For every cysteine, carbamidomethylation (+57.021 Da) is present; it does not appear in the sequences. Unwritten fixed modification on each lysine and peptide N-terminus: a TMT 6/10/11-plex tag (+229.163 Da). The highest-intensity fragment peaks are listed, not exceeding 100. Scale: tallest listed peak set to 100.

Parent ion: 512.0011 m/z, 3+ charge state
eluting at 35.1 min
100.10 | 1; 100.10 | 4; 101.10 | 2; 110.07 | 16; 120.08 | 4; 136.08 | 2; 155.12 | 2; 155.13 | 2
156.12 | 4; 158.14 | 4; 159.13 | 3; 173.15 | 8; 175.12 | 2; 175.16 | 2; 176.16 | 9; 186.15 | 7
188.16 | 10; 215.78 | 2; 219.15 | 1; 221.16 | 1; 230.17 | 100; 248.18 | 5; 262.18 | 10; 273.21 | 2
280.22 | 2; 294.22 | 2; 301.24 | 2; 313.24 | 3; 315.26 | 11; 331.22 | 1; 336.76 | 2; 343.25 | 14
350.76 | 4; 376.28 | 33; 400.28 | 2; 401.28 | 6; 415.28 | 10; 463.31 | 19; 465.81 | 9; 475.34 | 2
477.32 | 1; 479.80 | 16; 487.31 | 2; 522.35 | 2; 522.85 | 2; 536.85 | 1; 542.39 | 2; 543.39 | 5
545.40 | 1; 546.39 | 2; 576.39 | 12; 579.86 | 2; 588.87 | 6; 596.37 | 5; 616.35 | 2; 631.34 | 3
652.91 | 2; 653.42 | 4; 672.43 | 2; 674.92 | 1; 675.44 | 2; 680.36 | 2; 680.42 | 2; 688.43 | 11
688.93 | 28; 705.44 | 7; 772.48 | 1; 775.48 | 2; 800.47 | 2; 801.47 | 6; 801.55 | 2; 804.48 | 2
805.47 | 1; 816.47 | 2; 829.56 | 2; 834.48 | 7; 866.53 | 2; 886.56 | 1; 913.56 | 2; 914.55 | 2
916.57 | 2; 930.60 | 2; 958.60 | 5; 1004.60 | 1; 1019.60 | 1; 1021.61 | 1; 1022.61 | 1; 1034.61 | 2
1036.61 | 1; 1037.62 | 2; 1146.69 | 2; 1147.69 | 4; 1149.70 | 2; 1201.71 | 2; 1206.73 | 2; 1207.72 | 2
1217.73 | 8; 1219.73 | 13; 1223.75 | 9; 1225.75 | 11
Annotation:
230.17,intact tag
315.26,a1
343.25,b1
350.76,b2²⁺
376.28,y1
415.28,b3²⁺
463.31,y2
479.80,b4²⁺
576.39,y3
579.86,b6²⁺
596.37,y6²⁺
616.35,int. KEE
705.44,y4
801.55,a3
816.47,y5-H2O
829.56,b3
834.48,y5
930.60,a4
958.60,b4
Best candidate: LKEEISK
Estimated probability: 0.85
Could also be: something unlisted (0.15)
Formula: C61[13C]12H127N12[15N]3O19
Explained intensity: 45%
Backbone bonds with an ion: 6 of 6
Precursor neutral mass: 1532.981 Da
Order not shown by the fragments: none

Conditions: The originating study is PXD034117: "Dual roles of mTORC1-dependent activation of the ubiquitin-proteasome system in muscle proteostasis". This sample is of Mus musculus origin. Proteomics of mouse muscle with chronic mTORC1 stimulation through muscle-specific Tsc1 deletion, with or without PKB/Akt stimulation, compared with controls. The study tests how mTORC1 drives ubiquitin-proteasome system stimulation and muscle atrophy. Cleavage enzyme: trypsin. Instrument = Q Exactive HF.